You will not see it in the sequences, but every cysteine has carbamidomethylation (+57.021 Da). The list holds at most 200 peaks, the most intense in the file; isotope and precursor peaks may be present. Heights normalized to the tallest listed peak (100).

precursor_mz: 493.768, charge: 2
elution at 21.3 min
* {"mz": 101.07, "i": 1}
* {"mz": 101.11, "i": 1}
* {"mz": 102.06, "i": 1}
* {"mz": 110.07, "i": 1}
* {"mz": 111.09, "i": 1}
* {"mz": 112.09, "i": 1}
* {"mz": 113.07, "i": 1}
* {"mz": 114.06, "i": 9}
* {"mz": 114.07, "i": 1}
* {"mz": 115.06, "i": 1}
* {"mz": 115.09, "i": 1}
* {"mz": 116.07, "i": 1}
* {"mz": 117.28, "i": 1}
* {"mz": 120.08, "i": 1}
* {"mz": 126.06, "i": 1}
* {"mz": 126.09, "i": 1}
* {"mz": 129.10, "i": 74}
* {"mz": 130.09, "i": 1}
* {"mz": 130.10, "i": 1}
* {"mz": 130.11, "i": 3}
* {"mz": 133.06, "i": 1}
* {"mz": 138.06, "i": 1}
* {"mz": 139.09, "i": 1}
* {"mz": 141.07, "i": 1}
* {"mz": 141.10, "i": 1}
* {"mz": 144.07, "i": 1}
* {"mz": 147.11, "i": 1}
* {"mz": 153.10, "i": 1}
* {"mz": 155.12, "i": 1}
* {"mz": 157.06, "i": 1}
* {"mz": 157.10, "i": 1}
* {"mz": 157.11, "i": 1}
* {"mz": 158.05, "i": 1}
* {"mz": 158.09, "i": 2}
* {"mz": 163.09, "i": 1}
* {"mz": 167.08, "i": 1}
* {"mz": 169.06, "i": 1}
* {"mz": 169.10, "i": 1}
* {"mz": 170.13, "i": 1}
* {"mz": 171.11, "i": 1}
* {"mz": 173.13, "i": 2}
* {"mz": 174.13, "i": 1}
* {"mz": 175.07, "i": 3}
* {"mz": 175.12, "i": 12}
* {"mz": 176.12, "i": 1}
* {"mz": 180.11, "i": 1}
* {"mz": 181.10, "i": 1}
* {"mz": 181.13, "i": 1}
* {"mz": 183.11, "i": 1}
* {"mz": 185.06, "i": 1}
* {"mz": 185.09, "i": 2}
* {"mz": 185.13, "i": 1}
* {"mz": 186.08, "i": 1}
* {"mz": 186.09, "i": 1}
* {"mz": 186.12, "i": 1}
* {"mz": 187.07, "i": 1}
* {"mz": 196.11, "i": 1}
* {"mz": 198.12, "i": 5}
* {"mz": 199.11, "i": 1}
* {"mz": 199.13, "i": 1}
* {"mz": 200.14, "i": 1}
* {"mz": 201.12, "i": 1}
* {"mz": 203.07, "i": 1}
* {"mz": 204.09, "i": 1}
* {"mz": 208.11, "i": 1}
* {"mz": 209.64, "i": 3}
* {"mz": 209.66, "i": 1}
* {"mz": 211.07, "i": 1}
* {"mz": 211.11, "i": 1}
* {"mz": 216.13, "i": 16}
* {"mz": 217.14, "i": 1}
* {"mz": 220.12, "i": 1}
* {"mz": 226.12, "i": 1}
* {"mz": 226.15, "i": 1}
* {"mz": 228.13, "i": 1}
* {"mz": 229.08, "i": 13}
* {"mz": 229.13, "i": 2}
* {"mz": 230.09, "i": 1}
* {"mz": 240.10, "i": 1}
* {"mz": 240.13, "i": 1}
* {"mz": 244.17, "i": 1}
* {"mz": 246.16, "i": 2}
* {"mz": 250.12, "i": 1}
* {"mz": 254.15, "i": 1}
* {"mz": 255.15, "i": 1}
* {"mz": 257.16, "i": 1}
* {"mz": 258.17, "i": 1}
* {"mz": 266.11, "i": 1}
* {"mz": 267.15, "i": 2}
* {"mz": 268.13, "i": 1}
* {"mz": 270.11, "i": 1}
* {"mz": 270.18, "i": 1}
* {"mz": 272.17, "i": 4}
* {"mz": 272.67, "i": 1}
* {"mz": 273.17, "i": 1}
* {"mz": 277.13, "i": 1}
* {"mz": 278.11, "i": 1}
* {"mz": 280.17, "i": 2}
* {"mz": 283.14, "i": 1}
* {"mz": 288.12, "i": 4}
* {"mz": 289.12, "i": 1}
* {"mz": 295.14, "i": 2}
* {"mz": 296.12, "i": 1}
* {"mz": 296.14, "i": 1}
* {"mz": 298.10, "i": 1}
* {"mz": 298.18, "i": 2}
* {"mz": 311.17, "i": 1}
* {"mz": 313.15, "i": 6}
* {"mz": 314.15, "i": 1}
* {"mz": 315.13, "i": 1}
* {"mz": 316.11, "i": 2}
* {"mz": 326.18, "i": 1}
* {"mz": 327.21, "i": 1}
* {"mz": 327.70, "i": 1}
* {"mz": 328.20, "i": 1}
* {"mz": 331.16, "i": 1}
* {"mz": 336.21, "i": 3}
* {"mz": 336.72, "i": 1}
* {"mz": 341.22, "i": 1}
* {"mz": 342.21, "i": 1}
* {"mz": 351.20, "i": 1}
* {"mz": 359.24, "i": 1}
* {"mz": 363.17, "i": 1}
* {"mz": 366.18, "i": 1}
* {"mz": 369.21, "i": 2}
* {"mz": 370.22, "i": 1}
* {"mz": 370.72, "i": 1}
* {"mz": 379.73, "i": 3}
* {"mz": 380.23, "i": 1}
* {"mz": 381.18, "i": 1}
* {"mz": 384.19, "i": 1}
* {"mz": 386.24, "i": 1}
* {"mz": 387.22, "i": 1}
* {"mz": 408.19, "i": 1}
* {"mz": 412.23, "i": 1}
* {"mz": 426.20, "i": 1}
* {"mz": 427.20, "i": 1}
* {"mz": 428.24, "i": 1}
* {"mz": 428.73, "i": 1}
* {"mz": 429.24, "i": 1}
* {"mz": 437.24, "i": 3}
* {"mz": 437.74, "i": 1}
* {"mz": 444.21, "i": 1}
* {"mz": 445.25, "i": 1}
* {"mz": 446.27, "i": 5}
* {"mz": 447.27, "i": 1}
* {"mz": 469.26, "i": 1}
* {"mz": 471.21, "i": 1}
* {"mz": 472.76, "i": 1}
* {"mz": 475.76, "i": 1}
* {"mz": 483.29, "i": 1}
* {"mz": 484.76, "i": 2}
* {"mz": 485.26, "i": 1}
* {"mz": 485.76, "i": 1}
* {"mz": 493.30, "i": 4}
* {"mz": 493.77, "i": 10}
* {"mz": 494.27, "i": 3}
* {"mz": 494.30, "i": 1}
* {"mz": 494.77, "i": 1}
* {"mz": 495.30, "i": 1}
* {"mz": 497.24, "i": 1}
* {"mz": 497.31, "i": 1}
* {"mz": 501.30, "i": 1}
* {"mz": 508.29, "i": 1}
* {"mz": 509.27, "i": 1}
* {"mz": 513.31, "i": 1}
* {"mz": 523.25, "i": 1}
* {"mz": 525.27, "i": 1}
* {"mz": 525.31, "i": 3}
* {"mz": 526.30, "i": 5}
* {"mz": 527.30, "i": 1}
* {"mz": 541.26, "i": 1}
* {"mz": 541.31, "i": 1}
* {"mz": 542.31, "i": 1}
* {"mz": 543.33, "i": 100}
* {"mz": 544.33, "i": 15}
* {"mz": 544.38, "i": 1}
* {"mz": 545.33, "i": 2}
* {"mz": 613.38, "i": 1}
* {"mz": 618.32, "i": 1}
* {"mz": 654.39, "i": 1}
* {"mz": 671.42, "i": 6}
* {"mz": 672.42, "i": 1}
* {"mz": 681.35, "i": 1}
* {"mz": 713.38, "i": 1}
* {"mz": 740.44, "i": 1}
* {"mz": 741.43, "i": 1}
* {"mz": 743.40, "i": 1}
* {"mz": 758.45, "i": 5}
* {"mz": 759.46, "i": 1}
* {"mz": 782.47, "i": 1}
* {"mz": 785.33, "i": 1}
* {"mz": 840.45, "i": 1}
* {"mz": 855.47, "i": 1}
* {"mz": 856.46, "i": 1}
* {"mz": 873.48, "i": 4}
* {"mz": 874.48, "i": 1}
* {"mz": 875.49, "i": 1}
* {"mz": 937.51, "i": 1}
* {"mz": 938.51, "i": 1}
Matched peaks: 175.12 [y1 +R] | 246.16 [y2 +A] | 359.24 [y3 +I] | 446.27 [y4 +S] | 543.33 [y5 +P] | 272.17 [y5²⁺] | 671.42 [y6 +K] | 336.21 [y6²⁺] | 758.45 [y7 +S] | 379.73 [y7²⁺] | 873.48 [y8 +D] | 437.24 [y8²⁺] | 114.06 [b1 +(ac)-A] | 229.08 [b2 +D] | 316.11 [b3 +S] | 444.21 [b4 +K] | 541.26 [b5 +P] | 157.11 [y1-H2O] | 158.09 [y1-NH3] | 229.13 [y2-NH3] | 342.21 [y3-NH3] | 525.31 [y5-H2O] | 526.30 [y5-NH3] | 654.39 [y6-NH3] | 327.21 [y6-H2O²⁺] | 327.70 [y6-NH3²⁺] | 740.44 [y7-H2O] | 741.43 [y7-NH3] | 370.72 [y7-H2O²⁺] | 855.47 [y8-H2O] | 856.46 [y8-NH3] | 428.24 [y8-H2O²⁺] | 428.73 [y8-NH3²⁺] | 211.07 [b2-H2O] | 298.10 [b3-H2O] | 426.20 [b4-H2O] | 523.25 [b5-H2O] | 288.12 [a3] | 484.76 [precursor-H2O²⁺] | 493.77 [precursor²⁺] | 157.10 [int. PS-CO] | 167.08 [int. PS-H2O] | 173.13 [int. SI-CO] | 175.07 [int. DS-CO] | 183.11 [int. SI-H2O] | 185.06 [int. DS-H2O] | 185.09 [int. PS] | 185.13 [int. IA] | 198.12 [int. SK-H2O] | 201.12 [int. SI] | 203.07 [int. DS] | 216.13 [int. SK] | 226.15 [int. KP] | 280.17 [int. PSI-H2O] | 298.18 [int. PSI] | 313.15 [int. DSK-H2O] | 331.16 [int. DSK] | 369.21 [int. PSIA] | 101.11 [imm. K] | 112.09 [imm. R-NH3] | 115.06 [b1 13C] | 174.13 [int. SI-CO 13C] | 176.12 [y1 13C] | 199.13 [int. SK-H2O 13C] | 217.14 [int. SK 13C] | 230.09 [b2 13C] | 272.67 [y5²⁺ 13C] | 273.17 [y5²⁺ 13C2] | 289.12 [a3 13C] | 314.15 [int. DSK-H2O 13C] | 328.20 [y6-NH3²⁺ 13C] | 336.72 [y6²⁺ 13C] | 370.22 [int. PSIA 13C] | 380.23 [y7²⁺ 13C] | 427.20 [b4-H2O 13C] | 437.74 [y8²⁺ 13C] | 447.27 [y4 13C] | 485.26 [precursor-H2O²⁺ 13C] | 485.76 [precursor-H2O²⁺ 13C2] | 494.27 [precursor²⁺ 13C] | 494.77 [precursor²⁺ 13C2] | 527.30 [y5-NH3 13C] | 544.33 [y5 13C] | 545.33 [y5 13C2] | 672.42 [y6 13C] | 759.46 [y7 13C] | 874.48 [y8 13C] | 875.49 [y8 13C2]
Best match: (ac)-ADSKPSIAR
Chance of being right: 99%
PTMs: acetylation on the N-terminus | Explained intensity: 70% | Bonds covered: 8 of 8 | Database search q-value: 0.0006 | From protein: H15 domain-containing protein (A0A1I8G187) | Order not fixed by the main ion series: none

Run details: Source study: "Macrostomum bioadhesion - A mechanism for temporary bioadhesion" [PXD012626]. Species sampled: Macrostomum lignano. Sample conditions: strain: DV1. Cleaved with trypsin. Spectra from Q Exactive, fragmentation method HCD.